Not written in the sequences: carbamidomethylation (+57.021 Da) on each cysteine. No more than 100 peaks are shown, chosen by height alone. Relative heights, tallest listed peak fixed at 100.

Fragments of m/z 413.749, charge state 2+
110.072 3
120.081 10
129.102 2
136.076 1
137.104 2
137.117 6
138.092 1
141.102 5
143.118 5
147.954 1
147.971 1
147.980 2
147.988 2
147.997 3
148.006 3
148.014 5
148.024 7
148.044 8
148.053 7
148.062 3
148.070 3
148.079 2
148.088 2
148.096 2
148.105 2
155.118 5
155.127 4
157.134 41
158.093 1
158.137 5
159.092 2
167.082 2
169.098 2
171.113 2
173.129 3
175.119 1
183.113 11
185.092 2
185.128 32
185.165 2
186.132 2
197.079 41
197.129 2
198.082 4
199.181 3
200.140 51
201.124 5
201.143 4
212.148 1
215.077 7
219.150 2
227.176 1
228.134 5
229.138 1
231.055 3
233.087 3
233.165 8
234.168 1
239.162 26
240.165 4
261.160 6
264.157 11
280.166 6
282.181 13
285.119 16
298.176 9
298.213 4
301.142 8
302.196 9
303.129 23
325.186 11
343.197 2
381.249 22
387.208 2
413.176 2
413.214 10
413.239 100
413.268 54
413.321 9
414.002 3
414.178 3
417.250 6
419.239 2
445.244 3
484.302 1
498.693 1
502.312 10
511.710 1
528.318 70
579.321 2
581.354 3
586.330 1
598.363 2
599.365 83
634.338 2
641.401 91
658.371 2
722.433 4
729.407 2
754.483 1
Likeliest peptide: NLPSLFK[Label:13C(6)15N(2)]
Certainty: 85%
Other possibilities: another sequence or form (15%)
Modified residues: a heavy SILAC label on K7; Monoisotopic mass: 825.4840 Da; Explained intensity: 22%; Backbone bonds with an ion: 4 of 6; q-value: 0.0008; Source protein: Exportin-5 (XPO5, Q9HAV4); Location: 1174-1180; Observed mass: 825.483 Da; Order not fixed by the main ion series: N1-L2, S4-L5
Peak annotations:
599.365 y5
200.140 a2
325.186 b3
502.312 y4
120.081 F immonium
302.196 y2
298.176 int. LPS
137.117 y1-H2O
280.166 int. LPS-H2O
228.134 b2
155.127 y1
201.143 a2 13C
581.354 y5-H2O
445.244 int. PSLF
484.302 y4-H2O
229.138 b2 13C

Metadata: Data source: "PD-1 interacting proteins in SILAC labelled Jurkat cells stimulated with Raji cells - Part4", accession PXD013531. The sample derives from Homo sapiens. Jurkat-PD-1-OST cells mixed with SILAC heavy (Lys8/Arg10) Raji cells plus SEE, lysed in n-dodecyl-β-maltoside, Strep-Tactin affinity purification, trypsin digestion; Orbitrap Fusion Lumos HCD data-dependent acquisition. Sample details: strain: Jurkat T cells with heavy-labelled Raji B cells; material: PD-1-OST affinity-purified complexes from cell lysate; extract: Strep-Tactin affinity purification. Peptides were generated by digestion with trypsin. MS/MS acquired on Orbitrap Fusion Lumos. Multiply charged fragments may be listed at their singly charged m/z, since the data were charge-deconvoluted.